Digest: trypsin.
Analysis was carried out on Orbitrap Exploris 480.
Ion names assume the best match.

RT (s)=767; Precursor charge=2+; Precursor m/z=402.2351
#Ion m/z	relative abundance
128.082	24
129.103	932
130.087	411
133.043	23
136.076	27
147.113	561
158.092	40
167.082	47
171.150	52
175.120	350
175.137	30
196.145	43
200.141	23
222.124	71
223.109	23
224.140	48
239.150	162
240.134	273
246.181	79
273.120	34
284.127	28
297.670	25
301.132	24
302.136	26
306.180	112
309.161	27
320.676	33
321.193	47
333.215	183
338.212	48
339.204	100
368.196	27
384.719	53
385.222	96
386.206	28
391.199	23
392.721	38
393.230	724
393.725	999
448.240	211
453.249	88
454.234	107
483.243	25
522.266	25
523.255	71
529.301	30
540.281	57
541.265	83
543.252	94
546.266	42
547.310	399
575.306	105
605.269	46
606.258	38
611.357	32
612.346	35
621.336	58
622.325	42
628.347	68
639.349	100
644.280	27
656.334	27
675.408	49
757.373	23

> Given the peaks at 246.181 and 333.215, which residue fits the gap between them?
The step is 87.034; serine (S) has residue mass 87.032 and matches it.

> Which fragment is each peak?
ion	m/z
y1 +K	147.113
y2 +V	246.181
y3 +S	333.215
y4 +D	448.240
y5 +V	547.310
y6 +K	675.408
y6^2+	338.212
y1-H2O	129.103
y1-NH3	130.087
y5-H2O	529.301
b2-H2O	239.150
b2-NH3	240.134
b3-NH3	339.204
b4-H2O	453.249
b4-NH3	454.234
b5-H2O	540.281
b5-NH3	541.265
b6-H2O	639.349
parent-H2O^2+	393.230
parent-NH3^2+	393.725
int VDS-H2O	284.127
int VDS	302.136

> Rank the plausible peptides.
QKVDSVK
Confidence in the match: confident, 99%
Lower-ranked matches: n/a

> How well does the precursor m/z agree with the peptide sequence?
Error +1.0 ppm vs. calculated m/z 402.2347.